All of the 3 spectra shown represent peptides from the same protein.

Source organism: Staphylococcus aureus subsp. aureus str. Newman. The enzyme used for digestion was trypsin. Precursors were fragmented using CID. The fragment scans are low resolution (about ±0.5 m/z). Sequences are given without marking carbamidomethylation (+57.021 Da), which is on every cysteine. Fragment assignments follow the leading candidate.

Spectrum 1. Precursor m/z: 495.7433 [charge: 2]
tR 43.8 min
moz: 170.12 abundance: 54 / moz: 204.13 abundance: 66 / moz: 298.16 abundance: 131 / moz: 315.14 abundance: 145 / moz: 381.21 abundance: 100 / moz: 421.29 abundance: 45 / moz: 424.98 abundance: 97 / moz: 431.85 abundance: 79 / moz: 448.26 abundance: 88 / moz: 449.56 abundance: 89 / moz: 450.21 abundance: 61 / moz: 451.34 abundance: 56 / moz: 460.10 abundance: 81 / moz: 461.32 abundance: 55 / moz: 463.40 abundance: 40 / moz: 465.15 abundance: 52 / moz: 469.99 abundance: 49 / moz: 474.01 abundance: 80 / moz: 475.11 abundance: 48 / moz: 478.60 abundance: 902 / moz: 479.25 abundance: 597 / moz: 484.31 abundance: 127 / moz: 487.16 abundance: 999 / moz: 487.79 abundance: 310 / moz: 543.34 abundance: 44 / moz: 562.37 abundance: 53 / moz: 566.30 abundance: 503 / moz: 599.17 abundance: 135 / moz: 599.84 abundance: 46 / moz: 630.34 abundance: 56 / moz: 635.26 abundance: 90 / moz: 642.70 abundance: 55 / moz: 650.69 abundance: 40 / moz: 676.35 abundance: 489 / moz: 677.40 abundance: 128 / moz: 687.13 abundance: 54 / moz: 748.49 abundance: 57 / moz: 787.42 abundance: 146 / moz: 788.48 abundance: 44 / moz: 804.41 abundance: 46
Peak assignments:
mz,ion
204.13,y2
448.26,y4
562.37,y5
676.35,y6
804.41,y7
315.14,b2
543.34,b4
298.16,b2-17
787.42,b6 or y7-17
487.16,precursor-18^2
677.40,y6 iso1
Hits:
  WQNNPFGK [0.99]

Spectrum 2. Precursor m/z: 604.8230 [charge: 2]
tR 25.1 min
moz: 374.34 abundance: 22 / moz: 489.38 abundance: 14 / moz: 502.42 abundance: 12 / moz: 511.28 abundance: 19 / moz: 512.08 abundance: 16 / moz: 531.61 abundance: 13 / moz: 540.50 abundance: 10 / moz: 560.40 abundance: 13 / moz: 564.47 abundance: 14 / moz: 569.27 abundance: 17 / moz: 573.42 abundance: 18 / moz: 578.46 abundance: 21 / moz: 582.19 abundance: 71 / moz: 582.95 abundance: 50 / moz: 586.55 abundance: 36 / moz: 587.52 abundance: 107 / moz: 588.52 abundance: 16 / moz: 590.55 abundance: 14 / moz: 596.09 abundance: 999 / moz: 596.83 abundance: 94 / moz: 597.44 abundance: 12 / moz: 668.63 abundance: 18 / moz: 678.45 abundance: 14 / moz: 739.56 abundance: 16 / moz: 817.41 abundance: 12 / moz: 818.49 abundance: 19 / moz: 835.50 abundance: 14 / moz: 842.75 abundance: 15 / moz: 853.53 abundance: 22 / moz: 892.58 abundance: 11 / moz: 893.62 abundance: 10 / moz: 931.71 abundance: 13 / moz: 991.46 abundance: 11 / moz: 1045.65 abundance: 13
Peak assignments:
mz,ion
374.34,y3
853.53,y7
596.09,precursor-18^2
Hits:
  QNINHIDLNK [0.99]

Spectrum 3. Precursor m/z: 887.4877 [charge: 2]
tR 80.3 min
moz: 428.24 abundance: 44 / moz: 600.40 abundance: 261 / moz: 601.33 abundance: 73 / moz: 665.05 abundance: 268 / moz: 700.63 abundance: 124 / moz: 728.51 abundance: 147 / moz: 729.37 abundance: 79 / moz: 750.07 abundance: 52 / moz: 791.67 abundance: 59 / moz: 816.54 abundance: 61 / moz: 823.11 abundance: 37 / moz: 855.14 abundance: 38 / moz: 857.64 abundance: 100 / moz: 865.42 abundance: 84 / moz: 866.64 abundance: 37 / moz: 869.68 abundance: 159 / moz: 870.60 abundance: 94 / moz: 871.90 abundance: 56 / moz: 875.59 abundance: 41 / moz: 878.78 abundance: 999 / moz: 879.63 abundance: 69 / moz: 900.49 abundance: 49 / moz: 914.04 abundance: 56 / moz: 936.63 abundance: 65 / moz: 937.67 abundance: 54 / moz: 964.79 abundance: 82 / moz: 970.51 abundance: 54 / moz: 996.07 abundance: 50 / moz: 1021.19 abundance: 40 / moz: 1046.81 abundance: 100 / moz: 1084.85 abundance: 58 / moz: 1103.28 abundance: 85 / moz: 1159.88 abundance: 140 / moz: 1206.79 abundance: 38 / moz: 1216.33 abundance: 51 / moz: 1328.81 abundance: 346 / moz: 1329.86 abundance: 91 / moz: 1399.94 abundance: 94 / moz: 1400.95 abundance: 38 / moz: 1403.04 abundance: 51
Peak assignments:
mz,ion
600.40,y5
728.51,y6
857.64,y7
970.51,y8
1084.85,y9
1328.81,y11
665.05,y11^2
1399.94,y12
700.63,y12^2
750.07,y13^2
1046.81,b9
428.24,b4-18
900.49,b8-17
878.78,precursor-18^2
601.33,y5 iso1
729.37,y6 iso1
1329.86,y11 iso1
1400.95,y12 iso1
Hits:
  QFVAPFNLEKPSQIR [0.99]

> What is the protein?
Putative long chain fatty acid-CoA ligase VraA (NWMN_0123, A0A0H3K687).